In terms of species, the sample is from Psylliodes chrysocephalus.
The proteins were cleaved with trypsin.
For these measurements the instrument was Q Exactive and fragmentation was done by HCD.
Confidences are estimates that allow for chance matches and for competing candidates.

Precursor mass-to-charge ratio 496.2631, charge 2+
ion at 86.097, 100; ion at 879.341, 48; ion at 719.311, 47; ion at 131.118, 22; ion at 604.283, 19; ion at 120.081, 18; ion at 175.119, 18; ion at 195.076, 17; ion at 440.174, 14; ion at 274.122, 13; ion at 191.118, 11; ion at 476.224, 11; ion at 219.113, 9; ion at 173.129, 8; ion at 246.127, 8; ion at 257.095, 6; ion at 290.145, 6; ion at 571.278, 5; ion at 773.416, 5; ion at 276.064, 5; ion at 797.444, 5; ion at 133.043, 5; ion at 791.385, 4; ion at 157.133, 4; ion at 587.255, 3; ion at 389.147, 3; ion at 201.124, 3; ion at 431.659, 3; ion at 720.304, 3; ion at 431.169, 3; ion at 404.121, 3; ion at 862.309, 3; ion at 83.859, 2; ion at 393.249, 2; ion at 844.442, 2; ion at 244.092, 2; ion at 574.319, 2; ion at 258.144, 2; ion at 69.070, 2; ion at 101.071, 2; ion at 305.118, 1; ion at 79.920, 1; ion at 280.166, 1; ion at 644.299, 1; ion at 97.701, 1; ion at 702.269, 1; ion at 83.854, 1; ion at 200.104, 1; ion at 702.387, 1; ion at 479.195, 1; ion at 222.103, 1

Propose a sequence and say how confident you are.
1. FAAQDAIQK 0.98

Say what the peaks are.
y5 574.32, y6 702.39, y7 773.42, y8 844.44, b2 219.11, b3 290.15, b6 604.28, y2-NH3 258.14, b6-NH3 587.26, a2 191.12, immonium L/I 86.10, immonium Q 101.07, immonium F 120.08
Likely interfering peptide: IC[+57.0215]DQWDR/2 at m/z 496.72, with y1 175.12, b2 274.12, b3 389.15, y3 476.22, y5 719.31, y6 879.34